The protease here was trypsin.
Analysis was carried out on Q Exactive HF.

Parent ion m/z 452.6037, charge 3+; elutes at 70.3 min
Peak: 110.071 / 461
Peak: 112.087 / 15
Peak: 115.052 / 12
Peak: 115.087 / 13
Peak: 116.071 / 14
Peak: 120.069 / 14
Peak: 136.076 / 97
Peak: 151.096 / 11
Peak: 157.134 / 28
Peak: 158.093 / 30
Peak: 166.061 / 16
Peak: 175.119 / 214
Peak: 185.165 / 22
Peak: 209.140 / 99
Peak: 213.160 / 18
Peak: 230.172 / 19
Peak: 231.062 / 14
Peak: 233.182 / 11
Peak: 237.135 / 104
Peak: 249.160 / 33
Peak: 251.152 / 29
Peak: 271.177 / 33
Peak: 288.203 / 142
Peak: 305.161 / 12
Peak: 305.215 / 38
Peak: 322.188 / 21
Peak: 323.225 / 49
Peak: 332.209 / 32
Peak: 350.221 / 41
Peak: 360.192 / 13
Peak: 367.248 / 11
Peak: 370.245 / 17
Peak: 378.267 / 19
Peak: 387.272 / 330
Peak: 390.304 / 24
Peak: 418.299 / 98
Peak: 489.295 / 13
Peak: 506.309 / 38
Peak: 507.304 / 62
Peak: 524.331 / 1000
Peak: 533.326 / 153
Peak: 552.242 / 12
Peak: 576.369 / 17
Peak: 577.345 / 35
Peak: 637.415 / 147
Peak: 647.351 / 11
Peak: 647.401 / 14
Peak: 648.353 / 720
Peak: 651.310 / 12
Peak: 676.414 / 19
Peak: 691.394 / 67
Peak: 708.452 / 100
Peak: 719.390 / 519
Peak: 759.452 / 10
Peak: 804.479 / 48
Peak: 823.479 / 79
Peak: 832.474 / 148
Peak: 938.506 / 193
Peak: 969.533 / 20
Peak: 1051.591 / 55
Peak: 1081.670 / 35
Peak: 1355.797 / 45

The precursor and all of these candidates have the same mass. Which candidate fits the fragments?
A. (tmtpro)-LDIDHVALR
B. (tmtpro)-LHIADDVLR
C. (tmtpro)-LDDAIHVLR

C: (tmtpro)-LDDAIHVLR. A count of matched b and y ions gives 6 for A, 7 for B and 14 for C.

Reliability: confident
Ions assigned:
m/z 110.071: immonium H
m/z 112.087: immonium R-NH3
m/z 158.093: y1-NH3
m/z 175.119: y1
m/z 185.165: VL-CO internal
m/z 209.140: HV-CO internal
m/z 213.160: VL internal
m/z 231.062: DD internal
m/z 237.135: HV internal
m/z 251.152: IH internal
m/z 271.177: y2-NH3
m/z 288.203: y2
m/z 305.215: tag ion
m/z 322.188: AIH internal
m/z 350.221: IHV internal
m/z 370.245: y3-NH3
m/z 387.272: y3
m/z 390.304: a1
m/z 418.299: b1
m/z 507.304: y4-NH3
m/z 524.331: y4
m/z 533.326: b2
m/z 637.415: y5
m/z 648.353: b3
m/z 691.394: a4
m/z 708.452: y6
m/z 719.390: b4
m/z 804.479: a5
m/z 823.479: y7
m/z 832.474: b5
m/z 938.506: y8
m/z 969.533: b6
m/z 1355.797: precursor